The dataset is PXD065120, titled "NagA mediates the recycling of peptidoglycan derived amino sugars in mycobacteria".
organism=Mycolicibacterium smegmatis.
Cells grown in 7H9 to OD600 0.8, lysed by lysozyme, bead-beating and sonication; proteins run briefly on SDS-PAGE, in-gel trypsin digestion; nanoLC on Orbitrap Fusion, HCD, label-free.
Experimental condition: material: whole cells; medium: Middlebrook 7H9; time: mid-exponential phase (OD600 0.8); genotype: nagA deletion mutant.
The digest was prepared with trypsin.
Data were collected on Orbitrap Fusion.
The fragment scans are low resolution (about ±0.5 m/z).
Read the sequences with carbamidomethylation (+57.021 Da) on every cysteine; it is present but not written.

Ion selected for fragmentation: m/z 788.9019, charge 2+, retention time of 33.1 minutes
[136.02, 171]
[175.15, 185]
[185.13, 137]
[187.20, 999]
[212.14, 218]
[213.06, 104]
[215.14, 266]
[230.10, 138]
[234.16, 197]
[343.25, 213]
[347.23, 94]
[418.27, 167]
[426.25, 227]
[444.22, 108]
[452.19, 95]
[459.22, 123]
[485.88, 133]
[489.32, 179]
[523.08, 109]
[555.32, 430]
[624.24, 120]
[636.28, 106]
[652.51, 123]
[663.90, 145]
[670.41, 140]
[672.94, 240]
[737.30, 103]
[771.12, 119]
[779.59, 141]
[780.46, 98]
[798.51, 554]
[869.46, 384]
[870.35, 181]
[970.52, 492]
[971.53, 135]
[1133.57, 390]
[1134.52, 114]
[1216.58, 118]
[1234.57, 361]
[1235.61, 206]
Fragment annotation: 136.02 (Y immonium) | 187.20 (a2) | 215.14 (b2) | 234.16 (y2) | 343.25 (b3) | 347.23 (y3) | 418.27 (y4) | 426.25 (b4-H2O) | 444.22 (b4) | 485.88 (y10²⁺) | 555.32 (y5) | 670.41 (y6) | 798.51 (y8) | 869.46 (y9) | 870.35 (y9+i) | 970.52 (y10) | 971.53 (y10+i) | 1133.57 (y11) | 1134.52 (y11+i) | 1216.58 (y12-H2O) | 1234.57 (y12) | 1235.61 (y12+i)
Suggested sequence: TLQTYTAGADHALSK
Posterior probability: 0.99
Close rivals: none in contention
Modified residues: none | Explained intensity: 71% | Cleavages seen: 11 of 14 | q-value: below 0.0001 | Protein match: Phosphoribosylaminoimidazole-succinocarboxamide synthase (purC, A0R4I0) | Position in protein: 180-194 | Observed mass: 1575.789 Da